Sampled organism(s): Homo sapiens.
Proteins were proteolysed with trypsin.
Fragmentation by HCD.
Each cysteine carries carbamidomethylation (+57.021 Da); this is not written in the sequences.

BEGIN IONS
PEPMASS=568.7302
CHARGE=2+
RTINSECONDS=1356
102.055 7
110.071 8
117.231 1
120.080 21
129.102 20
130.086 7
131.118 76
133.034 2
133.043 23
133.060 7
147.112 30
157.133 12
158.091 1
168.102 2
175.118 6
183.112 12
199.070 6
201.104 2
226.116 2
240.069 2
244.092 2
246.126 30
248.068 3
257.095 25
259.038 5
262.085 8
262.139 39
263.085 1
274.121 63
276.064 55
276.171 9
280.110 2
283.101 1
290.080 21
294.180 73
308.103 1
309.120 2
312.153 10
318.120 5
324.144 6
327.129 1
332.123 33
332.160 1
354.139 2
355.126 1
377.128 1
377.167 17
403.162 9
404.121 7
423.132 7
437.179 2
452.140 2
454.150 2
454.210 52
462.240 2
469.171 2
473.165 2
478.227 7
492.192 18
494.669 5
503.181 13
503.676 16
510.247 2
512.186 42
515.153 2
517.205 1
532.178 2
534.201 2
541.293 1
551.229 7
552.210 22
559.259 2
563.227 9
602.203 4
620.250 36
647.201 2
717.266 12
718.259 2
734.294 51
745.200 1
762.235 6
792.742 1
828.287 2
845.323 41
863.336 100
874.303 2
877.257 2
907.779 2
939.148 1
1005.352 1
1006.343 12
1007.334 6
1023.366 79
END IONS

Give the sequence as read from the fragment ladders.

The precursor at m/z 568.7302, charge 2+, has a neutral mass of 1135.446 Da.

y ladder from the C-terminus, baseline water + proton = 19.018:
y1 147.112: +128.094 = K
y2 262.139: +115.027 = D
y3 377.167: +115.028 = D
y4 492.192: +115.025 = D
y5 563.227: +71.035 = A
y6 620.250: +57.023 = G
y7 734.294: +114.044 = N
y8 863.336: +129.042 = E
y9 1023.366: +160.030 = C(+57.02)
Taking the last y ion from MH+ leaves 113.09 = L/I

Take a proton (1.007) as the start and read the b series from the N-terminus:
b2 274.121: +273.114 = perhaps C(+57.02) + L/I, or S + W (order unknown)
b3 403.162: +129.041 = E
b4 517.205: +114.043 = N

The spectrum matches ICENGADDDK, whose calculated mass is 1135.445 Da. The steps do not tell L from I, so the letters chosen there are not shown by the ladders.

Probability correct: 99%
Ion assignments:
863.336 y8
1023.366 y9
274.121 b2
734.294 y7
512.186 y9(2+)
845.323 y8-H2O
262.139 y2
620.250 y6
147.112 y1
246.126 a2
133.043 C(cam) immonium
290.080 int CE
129.102 y1-H2O
492.192 y4
377.167 y3
503.676 y9-NH3(2+)
503.181 y9-H2O(2+)
717.266 y7-NH3
1006.343 y9-NH3
563.227 y5
403.162 b3
262.085 int CE-CO
404.121 int CEN
102.055 E immonium
130.086 y1-NH3
244.092 int EN
517.205 b4
1005.352 y9-H2O